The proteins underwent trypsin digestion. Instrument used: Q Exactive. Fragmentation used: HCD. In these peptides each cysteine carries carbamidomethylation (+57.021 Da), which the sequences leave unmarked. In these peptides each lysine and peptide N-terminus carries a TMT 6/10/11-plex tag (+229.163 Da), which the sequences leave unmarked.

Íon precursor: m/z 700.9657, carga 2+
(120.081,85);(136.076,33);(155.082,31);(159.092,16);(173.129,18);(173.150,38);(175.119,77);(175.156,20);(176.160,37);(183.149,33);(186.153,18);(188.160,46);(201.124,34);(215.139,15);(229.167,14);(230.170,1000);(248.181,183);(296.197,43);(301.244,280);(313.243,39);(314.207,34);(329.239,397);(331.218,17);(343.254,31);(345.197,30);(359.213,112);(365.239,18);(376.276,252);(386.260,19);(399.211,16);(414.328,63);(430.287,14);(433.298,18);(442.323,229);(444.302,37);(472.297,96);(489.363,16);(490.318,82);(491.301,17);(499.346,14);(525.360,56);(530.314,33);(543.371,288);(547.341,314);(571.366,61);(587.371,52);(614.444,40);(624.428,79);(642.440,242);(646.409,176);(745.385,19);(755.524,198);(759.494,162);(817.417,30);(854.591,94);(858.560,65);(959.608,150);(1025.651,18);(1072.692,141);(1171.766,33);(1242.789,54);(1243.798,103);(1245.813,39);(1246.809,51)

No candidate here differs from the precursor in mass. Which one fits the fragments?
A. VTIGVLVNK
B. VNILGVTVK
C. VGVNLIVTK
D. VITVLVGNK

Answer: D

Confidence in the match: 99%
Ions assigned:
173.13 int. TV-CO
201.12 int. TV
215.14 int. IT
230.17 intact tag
296.20 int. ITV-H2O
301.24 a1
314.21 int. ITV
329.24 b1
376.28 y1
414.33 a2
442.32 b2
490.32 y2
525.36 b3-H2O
530.31 y3-NH3
543.37 b3
547.34 y3
614.44 a4
624.43 b4-H2O
642.44 b4
646.41 y4
755.52 b5
759.49 y5
854.59 b6
858.56 y6
959.61 y7
1025.65 b8
1072.69 y8